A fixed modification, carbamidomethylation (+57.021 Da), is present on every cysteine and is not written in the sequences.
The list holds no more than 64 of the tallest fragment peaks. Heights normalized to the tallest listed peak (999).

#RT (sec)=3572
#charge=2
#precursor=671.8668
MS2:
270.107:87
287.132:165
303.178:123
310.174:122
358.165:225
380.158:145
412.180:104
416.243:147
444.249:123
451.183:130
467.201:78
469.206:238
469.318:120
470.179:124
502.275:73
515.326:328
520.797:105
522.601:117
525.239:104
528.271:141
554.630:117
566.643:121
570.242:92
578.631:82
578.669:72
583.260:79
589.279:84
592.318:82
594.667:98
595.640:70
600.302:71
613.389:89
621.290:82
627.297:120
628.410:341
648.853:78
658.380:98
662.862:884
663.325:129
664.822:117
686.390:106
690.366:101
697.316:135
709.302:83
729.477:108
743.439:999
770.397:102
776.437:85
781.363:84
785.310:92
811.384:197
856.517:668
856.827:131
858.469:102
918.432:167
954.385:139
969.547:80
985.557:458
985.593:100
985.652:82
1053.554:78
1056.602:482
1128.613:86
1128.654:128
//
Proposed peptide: QSAAELDLVLQR - almost certain, 99%
Elemental formula: C57H99N17O20
Precursor mass error: -4.6 ppm
Share of listed intensity explained: 53%
Backbone bonds with an ion: 7 of 11
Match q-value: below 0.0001
Protein's organism: Bos taurus
Precursor neutral mass: 1341.719 Da
Stretches of unproven order: Q1-A3, V9-L10, Q11-R12
Annotated peaks: b3-NH3 270.11, b3 287.13, y2 303.18, b4 358.17, b5-H2O 469.21, b5-NH3 470.18, y4 515.33, b6-NH3 583.26, b6 600.30, y5 628.41, precursor-H2O++ 662.86, b7-H2O 697.32, y6 743.44, b8-NH3 811.38, y7 856.52, y8 985.56, y9 1056.60

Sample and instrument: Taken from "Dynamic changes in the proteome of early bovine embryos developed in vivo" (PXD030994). Organism(s): Bos taurus. Embryo pools lysed, reduced, alkylated and Trypsin/LysC digested with PreOmics iST kit; one embryo-equivalent (~300 ng) on Aurora C18 nanoLC column, 120 min gradient, timsTOF Pro DDA-PASEF; spectral counting quantification. The peptides come from proteins digested with trypsin. Instrument used: timsTOF Pro.